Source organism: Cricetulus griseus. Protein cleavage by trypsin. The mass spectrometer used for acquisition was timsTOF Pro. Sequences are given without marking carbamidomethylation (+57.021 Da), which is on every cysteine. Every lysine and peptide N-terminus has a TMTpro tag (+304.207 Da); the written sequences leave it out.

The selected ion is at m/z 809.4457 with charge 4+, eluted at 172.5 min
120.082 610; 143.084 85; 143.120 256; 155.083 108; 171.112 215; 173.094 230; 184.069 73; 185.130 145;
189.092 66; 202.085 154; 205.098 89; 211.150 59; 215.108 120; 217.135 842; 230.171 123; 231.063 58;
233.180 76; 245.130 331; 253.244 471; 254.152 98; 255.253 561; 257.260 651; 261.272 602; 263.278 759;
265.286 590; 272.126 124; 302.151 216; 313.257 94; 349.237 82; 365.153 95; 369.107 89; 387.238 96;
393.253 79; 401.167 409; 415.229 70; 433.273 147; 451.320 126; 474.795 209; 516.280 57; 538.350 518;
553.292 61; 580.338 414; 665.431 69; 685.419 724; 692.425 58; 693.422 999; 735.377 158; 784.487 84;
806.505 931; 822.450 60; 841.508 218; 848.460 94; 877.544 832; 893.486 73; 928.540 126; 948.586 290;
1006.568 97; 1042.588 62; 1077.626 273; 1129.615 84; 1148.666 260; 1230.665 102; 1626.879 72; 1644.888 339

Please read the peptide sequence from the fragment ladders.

Precursor at m/z 809.4457 and 4+, hence neutral mass 3233.754 Da.

Take water plus a proton (19.018) as the start and read the y series from the C-terminus:
y1 451.320: +432.302 = K(+304.21)
y2 538.350: +87.030 = S
y3 685.419: +147.069 = F
y4 784.487: +99.068 = V
y5 841.508: +57.021 = G
y6 928.540: +87.032 = S
y7 1042.588: +114.048 = N
y8 1129.615: +87.027 = S
y9 1230.665: +101.050 = T
y 1644.888: +414.223 = an unassigned stretch
End of the y ladder to MH+: 1589.87 = an unassigned stretch

Take a proton (1.007) as the start and read the b series from the N-terminus:
b1 433.273: +432.266 = Q with the terminal +304.21
b2 580.338: +147.065 = F
b3 693.422: +113.084 = L/I
b4 806.505: +113.083 = L/I
b5 877.544: +71.039 = A
b6 948.586: +71.042 = A
b7 1077.626: +129.040 = E
b8 1148.666: +71.040 = A

Joining the ladders at b 1148.666 and y 1644.888: 442.21 = an unassigned stretch

What the steps support is QFLLAAEA{442.21}{414.223}TSNSGVFSK; they leave the rest open. Any L could be I.

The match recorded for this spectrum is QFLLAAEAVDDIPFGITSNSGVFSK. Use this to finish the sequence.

The gap of 442.21 is VDDI, calculated 442.206.
The gap of 414.223 is PFGI, calculated 414.227.
Calculated mass 3233.747 Da; observed 3233.754 Da.

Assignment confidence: 0.99
Assignments:
m/z 693.422: b(3)
m/z 806.505: b(4)
m/z 217.135: internal-PF-CO
m/z 877.544: b(5)
m/z 685.419: y(3)
m/z 120.082: imm(F)
m/z 538.350: y(2)
m/z 580.338: b(2)
m/z 401.167: internal-AVDD
m/z 1644.888: y(13)
m/z 245.130: internal-PF
m/z 948.586: b(6)
m/z 1077.626: b(7)
m/z 1148.666: b(8)
m/z 841.508: y(5)
m/z 302.151: internal-PFG
m/z 171.112: internal-AV
m/z 433.273: b(1)
m/z 185.130: internal-LA
m/z 451.320: y(1)
m/z 928.540: y(6)
m/z 272.126: internal-AAE
m/z 1230.665: y(9)
m/z 205.098: internal-FG
m/z 784.487: y(4)
m/z 1129.615: y(8)
m/z 1626.879: y(13)-H2O
m/z 665.431: a(3)
m/z 1042.588: y(7)
m/z 231.063: internal-DD
m/z 516.280: internal-PFGIT